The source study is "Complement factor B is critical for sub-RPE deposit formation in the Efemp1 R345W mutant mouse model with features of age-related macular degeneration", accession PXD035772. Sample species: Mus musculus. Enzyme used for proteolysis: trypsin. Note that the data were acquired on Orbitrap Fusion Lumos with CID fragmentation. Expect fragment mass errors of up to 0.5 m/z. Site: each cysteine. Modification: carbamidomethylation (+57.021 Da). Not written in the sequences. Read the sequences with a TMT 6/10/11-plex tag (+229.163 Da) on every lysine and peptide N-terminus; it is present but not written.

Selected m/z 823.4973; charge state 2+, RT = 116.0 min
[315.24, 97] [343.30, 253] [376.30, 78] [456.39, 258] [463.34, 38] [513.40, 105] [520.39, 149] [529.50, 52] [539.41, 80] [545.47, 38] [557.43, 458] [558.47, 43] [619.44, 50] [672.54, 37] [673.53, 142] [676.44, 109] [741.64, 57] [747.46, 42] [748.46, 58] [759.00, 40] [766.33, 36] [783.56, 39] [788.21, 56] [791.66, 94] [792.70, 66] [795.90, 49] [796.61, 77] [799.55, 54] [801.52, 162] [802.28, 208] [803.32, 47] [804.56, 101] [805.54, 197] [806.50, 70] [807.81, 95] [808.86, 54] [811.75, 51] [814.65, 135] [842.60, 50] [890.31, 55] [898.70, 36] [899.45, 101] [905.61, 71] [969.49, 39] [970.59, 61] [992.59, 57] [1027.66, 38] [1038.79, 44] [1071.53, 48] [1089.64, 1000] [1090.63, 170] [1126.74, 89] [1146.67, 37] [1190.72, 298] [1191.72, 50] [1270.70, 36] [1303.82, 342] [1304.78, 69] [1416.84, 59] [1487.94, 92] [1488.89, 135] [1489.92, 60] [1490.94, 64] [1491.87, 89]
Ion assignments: 376.30 y1+ +K | 463.34 y2+ +S | 520.39 y3+ +G | 619.44 y4+ +V | 676.44 y5+ +G | 747.46 y6+ +A | 804.56 y7+ +G | 905.61 y8+ +T | 992.59 y9+ +S | 1089.64 y10+ +P | 545.47 y10++ | 1190.72 y11+ +T | 1303.82 y12+ +L | 343.30 b1+ +I | 456.39 b2+ +L | 557.43 b3+ +T | 741.64 b5+ +PS | 842.60 b6+ +T | 899.45 b7+ +G | 970.59 b8+ +A | 1027.66 b9+ +G | 1126.74 b10+ +V | 1270.70 b12+ +GS | 539.41 b3-H2O+ | 315.24 a1+ | 529.50 a3+ | 814.65 prec-H2O++ | 558.47 b3+ isotope | 1090.63 y10+ isotope | 1191.72 y11+ isotope | 1304.78 y12+ isotope
Peptide call: ILTPSTGAGVGSK
How sure: 99%
Mods: only the fixed ones; Formula: C67[13C]8H130N16[15N]2O22; Backbone bonds with an ion: 12 of 12; From protein: Collagen alpha-3(VI) chain (Col6a3, E9PWQ3); Residues: 1216-1228; Protein's organism: Mus musculus; Peptide ends: one end was not made by the enzyme; Order not shown by the fragments: none